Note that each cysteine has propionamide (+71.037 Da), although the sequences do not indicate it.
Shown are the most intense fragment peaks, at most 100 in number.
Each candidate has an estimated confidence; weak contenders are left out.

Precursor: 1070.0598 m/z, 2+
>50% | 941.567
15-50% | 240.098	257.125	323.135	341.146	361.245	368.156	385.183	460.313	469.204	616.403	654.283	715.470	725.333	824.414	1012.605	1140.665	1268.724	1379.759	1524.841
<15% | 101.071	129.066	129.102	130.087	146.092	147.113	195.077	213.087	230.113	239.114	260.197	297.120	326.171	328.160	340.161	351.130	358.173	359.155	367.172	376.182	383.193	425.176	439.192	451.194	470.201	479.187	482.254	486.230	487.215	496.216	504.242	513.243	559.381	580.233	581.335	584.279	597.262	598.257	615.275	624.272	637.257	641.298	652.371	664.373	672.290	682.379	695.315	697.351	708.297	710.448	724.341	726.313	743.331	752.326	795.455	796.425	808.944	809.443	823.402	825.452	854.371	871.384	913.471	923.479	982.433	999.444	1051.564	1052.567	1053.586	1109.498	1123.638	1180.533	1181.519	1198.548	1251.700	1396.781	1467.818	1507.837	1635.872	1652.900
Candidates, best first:
#1 ETQQQGAQQQAPEVGVVTLK [99%]
Mods: none | Formula: C90H151N27O33 | Monoisotopic mass: 2138.0968 Da | Precursor mass error: +3.9 ppm | Explained intensity: 65% | Cleavages seen: 16 of 19 | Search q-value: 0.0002 | Residues whose order the peaks leave open: E1-Q3, P12-E13
Explained peaks:
y1 147.11
y2 260.20
y3 361.25
y4 460.31
y5 559.38
y6 616.40
y7 715.47
y9 941.57
y10 1012.61
y11 1140.67
y12 1268.72
y13 1396.78
y14 1467.82
y15 1524.84
y16 1652.90
b3 359.16
b4 487.22
b5 615.28
b6 672.29
b7 743.33
b8 871.38
b9 999.44
b11 1198.55
y1-H2O 129.10
y1-NH3 130.09
y11-NH3 1123.64
y12-NH3 1251.70
y13-NH3 1379.76
y16-NH3 1635.87
b2-H2O 213.09
b3-H2O 341.15
b4-H2O 469.20
b5-H2O 597.26
b6-H2O 654.28
b7-NH3 726.31
b8-NH3 854.37
b10-H2O 1109.50
b11-H2O 1180.53
b11-NH3 1181.52
int(GA) 129.07
int(TQ) 230.11
int(QQ) 257.13
int(PEV) 326.17
int(AQQ) 328.16
int(TQQ-H2O) 340.16
int(TQQ) 358.17
int(PEVG) 383.19
int(QQQ) 385.18
int(TQQQ) 486.23
imm(Q) 101.07

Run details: The sample was digested using trypsin. Which instrument? Q Exactive.